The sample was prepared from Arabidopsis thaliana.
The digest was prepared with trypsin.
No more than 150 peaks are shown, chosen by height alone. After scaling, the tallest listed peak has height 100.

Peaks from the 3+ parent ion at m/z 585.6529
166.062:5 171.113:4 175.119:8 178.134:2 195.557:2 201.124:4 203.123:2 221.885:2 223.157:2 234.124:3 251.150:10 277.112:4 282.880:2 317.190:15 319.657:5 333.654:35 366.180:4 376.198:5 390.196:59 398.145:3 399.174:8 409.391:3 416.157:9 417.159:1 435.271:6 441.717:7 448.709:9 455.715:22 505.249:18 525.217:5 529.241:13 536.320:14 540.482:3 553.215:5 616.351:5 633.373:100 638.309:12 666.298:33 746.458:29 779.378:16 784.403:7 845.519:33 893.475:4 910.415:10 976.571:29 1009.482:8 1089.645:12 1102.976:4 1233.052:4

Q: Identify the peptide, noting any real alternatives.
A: IHDYHLMVLPTFLR
Match probability: 99%

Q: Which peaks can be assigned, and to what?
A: y1+ 175.12; a2+ 223.16; b2+ 251.15; y5++ 317.19; b5++ 333.65; b3+ 366.18; b6++ 390.20; int. HDY 416.16; int. HDY 13C 417.16; y3+ 435.27; b7++ 455.72; b8++ 505.25; b4+ 529.24; y4+ 536.32; int. HDYH 553.22; y5-NH3+ 616.35; y5+ 633.37; a5+ 638.31; b5+ 666.30; y6+ 746.46; b6+ 779.38; y7+ 845.52; b7+ 910.42; y8+ 976.57; y9+ 1089.65

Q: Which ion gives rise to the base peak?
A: Ion: y5+. m/z: 633.373. Corresponds to the last 5 residues (PTFLR), charge 1+.